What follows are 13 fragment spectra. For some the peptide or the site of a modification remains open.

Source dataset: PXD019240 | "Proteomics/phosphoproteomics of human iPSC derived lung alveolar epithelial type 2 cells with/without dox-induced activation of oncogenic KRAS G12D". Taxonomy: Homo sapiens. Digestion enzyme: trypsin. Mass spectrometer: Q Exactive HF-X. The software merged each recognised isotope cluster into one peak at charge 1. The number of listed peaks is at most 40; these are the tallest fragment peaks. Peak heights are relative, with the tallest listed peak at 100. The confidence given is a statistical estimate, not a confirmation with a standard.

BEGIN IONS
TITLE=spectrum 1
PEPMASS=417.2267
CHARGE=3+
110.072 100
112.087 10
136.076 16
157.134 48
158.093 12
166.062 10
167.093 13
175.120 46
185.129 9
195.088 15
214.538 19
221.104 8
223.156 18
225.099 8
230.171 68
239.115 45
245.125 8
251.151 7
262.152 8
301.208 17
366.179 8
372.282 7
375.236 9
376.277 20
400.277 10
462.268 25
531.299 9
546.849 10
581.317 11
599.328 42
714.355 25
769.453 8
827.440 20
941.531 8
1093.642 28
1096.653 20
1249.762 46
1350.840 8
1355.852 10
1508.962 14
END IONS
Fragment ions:
* 175.120 = y1 +R
* 375.236 = y3 +SL
* 462.268 = y4 +S
* 599.328 = y5 +H
* 714.355 = y6 +D
* 301.208 = b1 +[TMT6plex]-A
* 158.093 = y1-NH3
* 581.317 = y5-H2O
* 110.072 = H immonium
* 112.087 = R-NH3 immonium
* 230.171 = tag ion
Peptide: [TMT6plex]-AFSDHSSLR with an M+1 precursor
Reliability: high, 85%

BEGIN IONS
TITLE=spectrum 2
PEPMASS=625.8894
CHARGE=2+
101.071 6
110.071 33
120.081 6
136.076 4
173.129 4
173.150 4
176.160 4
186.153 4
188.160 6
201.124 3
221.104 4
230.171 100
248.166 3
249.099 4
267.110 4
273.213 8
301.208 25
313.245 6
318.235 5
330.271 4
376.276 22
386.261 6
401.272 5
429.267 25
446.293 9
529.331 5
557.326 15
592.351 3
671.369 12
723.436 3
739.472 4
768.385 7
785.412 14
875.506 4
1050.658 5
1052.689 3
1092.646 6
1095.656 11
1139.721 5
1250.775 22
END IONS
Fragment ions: none
Peptide: no peptide assigned

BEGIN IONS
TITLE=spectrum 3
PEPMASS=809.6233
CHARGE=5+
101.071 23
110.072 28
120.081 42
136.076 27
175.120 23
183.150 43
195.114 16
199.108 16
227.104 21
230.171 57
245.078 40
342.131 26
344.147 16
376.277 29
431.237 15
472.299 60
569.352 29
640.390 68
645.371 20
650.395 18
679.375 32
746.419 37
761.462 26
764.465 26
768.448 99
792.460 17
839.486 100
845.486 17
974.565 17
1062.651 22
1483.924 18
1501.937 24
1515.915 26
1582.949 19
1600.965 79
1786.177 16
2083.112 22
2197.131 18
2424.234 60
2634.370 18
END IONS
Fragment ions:
* 175.120 = y1 +R
* 431.237 = y3 +QQ
* 645.371 = y5 +TL
* 746.419 = y6 +T
* 845.486 = y7 +V
* 2197.131 = y18
* 472.299 = b2 +[TMT6plex]-IE
* 569.352 = b3 +P
* 640.390 = b4 +A
* 768.448 = b5 +Q
* 839.486 = b6 +A
* 342.131 = internal-PED
* 344.147 = internal-VDE
* 101.071 = Q immonium
* 136.076 = Y immonium
* 230.171 = tag ion
Peptide: [TMT6plex]-IEPAQAVDEVEPLPEDYYTRPVNLTEVTTLQQR with an M+1 precursor
Reliability: high, 90%

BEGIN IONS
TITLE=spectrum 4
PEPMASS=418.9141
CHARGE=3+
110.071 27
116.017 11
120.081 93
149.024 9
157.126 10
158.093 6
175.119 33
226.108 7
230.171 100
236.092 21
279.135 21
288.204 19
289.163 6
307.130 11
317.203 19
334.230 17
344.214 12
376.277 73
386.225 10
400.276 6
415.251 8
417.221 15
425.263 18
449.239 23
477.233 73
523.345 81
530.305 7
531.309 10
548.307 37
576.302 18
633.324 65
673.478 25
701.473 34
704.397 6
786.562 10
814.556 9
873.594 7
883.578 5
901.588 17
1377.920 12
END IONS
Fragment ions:
* 376.277 = y1 +K[TMT6plex]
* 523.345 = y2 +F
* 317.203 = b1 +[TMT6plex]-S
* 477.233 = b2 +C[Carbamidomethyl]
* 576.302 = b3 +V
* 633.324 = b4 +G
* 449.239 = a2
* 548.307 = a3
* 120.081 = F immonium
* 230.171 = tag ion
Peptide: [TMT6plex]-SC[Carbamidomethyl]VGVFK[TMT6plex]
Reliability: very high, 99%

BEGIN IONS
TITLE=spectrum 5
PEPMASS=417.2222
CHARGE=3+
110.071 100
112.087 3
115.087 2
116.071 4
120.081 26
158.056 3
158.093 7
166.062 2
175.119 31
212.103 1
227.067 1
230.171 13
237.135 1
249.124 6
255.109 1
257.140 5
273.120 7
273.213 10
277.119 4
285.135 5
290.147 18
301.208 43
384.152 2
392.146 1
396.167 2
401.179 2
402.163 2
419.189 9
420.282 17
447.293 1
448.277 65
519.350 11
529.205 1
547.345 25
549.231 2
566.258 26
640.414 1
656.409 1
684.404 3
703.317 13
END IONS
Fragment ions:
* 175.119 = y1 +R
* 290.147 = y2 +D
* 419.189 = y3 +E
* 566.258 = y4 +F
* 703.317 = y5 +H
* 301.208 = b1 +[TMT6plex]-A
* 448.277 = b2 +F
* 547.345 = b3 +V
* 684.404 = b4 +H
* 158.093 = y1-NH3
* 273.120 = y2-NH3
* 401.179 = y3-H2O
* 402.163 = y3-NH3
* 549.231 = y4-NH3
* 273.213 = a1
* 420.282 = a2
* 519.350 = a3
* 656.409 = a4
* 237.135 = internal-VH
* 249.124 = internal-FE-CO
* 257.140 = internal-HF-CO
* 277.119 = internal-FE
* 285.135 = internal-HF
* 392.146 = internal-FED
* 529.205 = internal-HFED
* 110.071 = H immonium
* 112.087 = R-NH3 immonium
* 120.081 = F immonium
* 230.171 = tag ion
Peptide: [TMT6plex]-AFVHFEDR
Reliability: very high, 99%

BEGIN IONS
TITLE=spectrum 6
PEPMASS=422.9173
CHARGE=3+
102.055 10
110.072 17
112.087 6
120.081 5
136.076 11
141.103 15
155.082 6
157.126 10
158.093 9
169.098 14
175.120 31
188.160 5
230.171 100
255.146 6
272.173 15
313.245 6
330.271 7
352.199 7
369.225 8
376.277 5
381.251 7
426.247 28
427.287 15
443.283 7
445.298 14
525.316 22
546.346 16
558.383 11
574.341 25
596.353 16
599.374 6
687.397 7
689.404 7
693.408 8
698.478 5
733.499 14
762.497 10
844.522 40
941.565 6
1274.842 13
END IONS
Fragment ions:
* 175.120 = y1 +R
* 272.173 = y2 +P
* 369.225 = y3 +P
* 426.247 = y4 +G
* 525.316 = y5 +V
* 596.353 = y6 +A
* 693.408 = y7 +P
* 445.298 = b2 +[TMT6plex]-KS
* 574.341 = b3 +E
* 158.093 = y1-NH3
* 255.146 = y2-NH3
* 352.199 = y3-NH3
* 427.287 = b2-H2O
* 330.271 = a1
* 546.346 = a3
* 141.103 = internal-PA-CO
* 155.082 = internal-GP
* 169.098 = internal-PA
* 102.055 = E immonium
* 112.087 = R-NH3 immonium
* 230.171 = tag ion
Peptide: [TMT6plex]-KSEPAVGPPR
Reliability: low, 60%
Competing matches: K[TMT6plex]SEPAVGPPR - very low, 35%
Localization is not certain.

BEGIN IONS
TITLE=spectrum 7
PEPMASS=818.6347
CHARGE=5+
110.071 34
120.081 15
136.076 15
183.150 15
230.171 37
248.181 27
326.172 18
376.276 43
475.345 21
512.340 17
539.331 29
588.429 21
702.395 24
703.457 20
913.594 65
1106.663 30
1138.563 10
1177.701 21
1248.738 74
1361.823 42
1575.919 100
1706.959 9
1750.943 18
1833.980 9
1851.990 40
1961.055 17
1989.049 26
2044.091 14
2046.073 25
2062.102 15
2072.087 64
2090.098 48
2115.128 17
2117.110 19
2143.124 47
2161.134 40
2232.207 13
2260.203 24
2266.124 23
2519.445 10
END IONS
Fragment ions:
* 539.331 = y5
* 702.395 = y6 +Y
* 1138.563 = y10
* 2266.124 = y18
* 1106.663 = b6
* 1177.701 = b7 +A
* 1248.738 = b8 +A
* 1361.823 = b9 +I
* 1575.919 = b11 +VD
* 512.340 = internal-PGK[TMT6plex]
* 120.081 = F immonium
* 136.076 = Y immonium
* 230.171 = tag ion
Peptide: [TMT6plex]-FLK[TMT6plex]SGDAAIVDM[Oxidation]VPGK[TMT6plex]PMC[Carbamidomethyl]VESFSDYPPLGR with an M+2 precursor
Reliability: low, 40%
Competing matches: [TMT6plex]-FLK[TMT6plex]SGDAAIVDMVPGK[TMT6plex]PM[Oxidation]C[Carbamidomethyl]VESFSDYPPLGR with an M+2 precursor - low, 40%; [TMT6plex]-FLK[TMT6plex]SGDAAIVDMVP[Oxidation]GK[TMT6plex]PMC[Carbamidomethyl]VESFSDYPPLGR with an M+2 precursor - very low, 10%
Localization is not certain.

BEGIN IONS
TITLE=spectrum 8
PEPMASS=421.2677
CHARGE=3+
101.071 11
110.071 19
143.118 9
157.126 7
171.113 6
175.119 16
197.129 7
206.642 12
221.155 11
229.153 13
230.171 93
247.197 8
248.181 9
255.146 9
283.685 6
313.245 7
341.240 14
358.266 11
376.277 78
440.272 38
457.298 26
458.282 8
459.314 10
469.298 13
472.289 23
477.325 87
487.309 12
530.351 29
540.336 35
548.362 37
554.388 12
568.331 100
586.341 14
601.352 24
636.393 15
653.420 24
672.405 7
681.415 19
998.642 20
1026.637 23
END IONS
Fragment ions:
* 376.277 = y1 +K[TMT6plex]
* 548.362 = y3 +TA
* 221.155 = y4+++ +I
* 358.266 = b1 +[TMT6plex]-K
* 487.309 = b2 +E
* 601.352 = b3 +N
* 530.351 = y3-H2O
* 469.298 = b2-H2O
* 459.314 = a2
* 230.171 = tag ion
Peptide: [TMT6plex]-KENITAK[TMT6plex]
Reliability: very low, 25%
Competing matches: K[TMT6plex]ENITAK[TMT6plex] - very low, 15%; K[TMT6plex]ENIATK[TMT6plex] - very low, 5%

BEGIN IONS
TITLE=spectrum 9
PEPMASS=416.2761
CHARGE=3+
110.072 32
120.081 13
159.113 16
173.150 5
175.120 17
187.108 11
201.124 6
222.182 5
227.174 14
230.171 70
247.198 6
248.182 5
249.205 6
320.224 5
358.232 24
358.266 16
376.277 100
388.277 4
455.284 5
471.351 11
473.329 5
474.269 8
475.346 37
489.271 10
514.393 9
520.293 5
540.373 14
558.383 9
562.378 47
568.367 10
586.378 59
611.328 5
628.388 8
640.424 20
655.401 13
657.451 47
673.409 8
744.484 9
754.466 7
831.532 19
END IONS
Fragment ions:
* 376.277 = y1 +K[TMT6plex]
* 475.346 = y2 +V
* 562.378 = y3 +S
* 471.351 = b2 +K[TMT6plex]L
* 586.378 = b3 +D
* 358.266 = y1-H2O
* 227.174 = b2-H2O++
* 568.367 = b3-H2O
* 754.466 = b5-H2O
* 558.383 = a3
* 159.113 = internal-VS-CO
* 187.108 = internal-VS
* 230.171 = tag ion
Peptide: K[TMT6plex]LDVSVK[TMT6plex]
Reliability: low, 50%
Competing matches: [TMT6plex]-KLDVSVK[TMT6plex] - very low, 35%
Localization is not certain.

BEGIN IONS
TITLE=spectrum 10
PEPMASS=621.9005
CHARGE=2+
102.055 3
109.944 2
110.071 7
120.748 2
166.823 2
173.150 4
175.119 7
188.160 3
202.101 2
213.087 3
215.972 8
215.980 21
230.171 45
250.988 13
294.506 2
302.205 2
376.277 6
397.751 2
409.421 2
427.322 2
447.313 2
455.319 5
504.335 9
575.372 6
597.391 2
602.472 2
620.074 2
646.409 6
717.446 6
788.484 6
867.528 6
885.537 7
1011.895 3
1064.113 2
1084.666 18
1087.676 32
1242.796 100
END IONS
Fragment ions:
* 376.277 = y1 +K[TMT6plex]
* 447.313 = y2 +A
* 504.335 = y3 +G
* 575.372 = y4 +A
* 646.409 = y5 +A
* 717.446 = y6 +A
* 788.484 = y7 +A
* 885.537 = y8 +P
* 455.319 = b2 +K[TMT6plex]P
* 597.391 = b4 +AA
* 867.528 = b8
* 427.322 = a2
* 1242.796 = precursor
* 230.171 = tag ion
Peptide: K[TMT6plex]PAAAAGAK[TMT6plex]
Reliability: very high, 98%

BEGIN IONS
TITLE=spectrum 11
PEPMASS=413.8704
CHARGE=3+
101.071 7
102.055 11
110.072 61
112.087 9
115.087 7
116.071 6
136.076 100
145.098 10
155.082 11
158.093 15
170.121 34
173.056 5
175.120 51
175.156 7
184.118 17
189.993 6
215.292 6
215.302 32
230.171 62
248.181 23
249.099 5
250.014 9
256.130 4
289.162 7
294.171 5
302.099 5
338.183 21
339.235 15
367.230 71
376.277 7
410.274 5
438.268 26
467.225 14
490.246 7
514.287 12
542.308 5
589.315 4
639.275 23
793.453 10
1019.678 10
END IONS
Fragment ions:
* 175.120 = y1 +R
* 338.183 = y2 +Y
* 467.225 = y3 +Q[Deamidated]
* 639.275 = y5 +GD
* 367.230 = b1 +[TMT6plex]-H
* 184.118 = b1++
* 438.268 = b2 +A
* 158.093 = y1-NH3
* 339.235 = a1
* 410.274 = a2
* 173.056 = internal-GD
* 302.099 = internal-GDQ[Deamidated]
* 110.072 = H immonium
* 112.087 = R-NH3 immonium
* 136.076 = Y immonium
* 230.171 = tag ion
Peptide: [TMT6plex]-HAYGDQ[Deamidated]YR
Reliability: very high, 99%

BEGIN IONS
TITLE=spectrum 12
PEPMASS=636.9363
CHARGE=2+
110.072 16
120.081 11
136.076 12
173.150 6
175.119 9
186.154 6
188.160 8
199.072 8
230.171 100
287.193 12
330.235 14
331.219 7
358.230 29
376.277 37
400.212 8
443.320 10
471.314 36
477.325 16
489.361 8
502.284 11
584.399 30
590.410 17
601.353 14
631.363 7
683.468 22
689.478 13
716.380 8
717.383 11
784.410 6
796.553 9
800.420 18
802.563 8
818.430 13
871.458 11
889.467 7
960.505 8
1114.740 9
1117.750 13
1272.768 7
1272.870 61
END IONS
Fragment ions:
* 376.277 = y1 +K[TMT6plex]
* 477.325 = y2 +T
* 590.410 = y3 +L
* 689.478 = y4 +V
* 802.563 = y5 +I
* 287.193 = b1 +[TMT6plex]-G
* 358.230 = b2 +A
* 471.314 = b3 +I
* 584.399 = b4 +I
* 683.468 = b5 +V
* 796.553 = b6 +L
* 330.235 = a2
* 443.320 = a3
* 1272.870 = precursor
* 230.171 = tag ion
Peptide: [TMT6plex]-GAIIVLTK[TMT6plex]
Reliability: very high, 99%

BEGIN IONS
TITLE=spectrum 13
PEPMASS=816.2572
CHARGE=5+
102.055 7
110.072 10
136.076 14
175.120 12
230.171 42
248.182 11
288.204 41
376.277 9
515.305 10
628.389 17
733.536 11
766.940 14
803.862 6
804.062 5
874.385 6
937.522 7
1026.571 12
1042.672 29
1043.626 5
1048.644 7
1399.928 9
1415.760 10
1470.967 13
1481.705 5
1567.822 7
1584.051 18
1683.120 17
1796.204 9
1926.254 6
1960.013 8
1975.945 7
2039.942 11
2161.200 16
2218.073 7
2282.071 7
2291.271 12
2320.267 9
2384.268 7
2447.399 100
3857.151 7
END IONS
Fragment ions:
* 376.277 = y1 +K[TMT6plex]
* 733.536 = y2 +K[TMT6plex]
* 1042.672 = y5 +PPD
* 1399.928 = y6 +K[TMT6plex]
* 1470.967 = y7 +A
* 1584.051 = y8 +L
* 1683.120 = y9 +V
* 1796.204 = y10 +I
* 1481.705 = b9
* 874.385 = b6-CH4SO
* 102.055 = E immonium
* 230.171 = tag ion
Peptide: [TMT6plex]-AM[Oxidation]DEMN[Deamidated]GK[TMT6plex]EIEGEEIEIVLAK[TMT6plex]PPDK[TMT6plex]K[TMT6plex] with an M+1 precursor
Reliability: high, 90%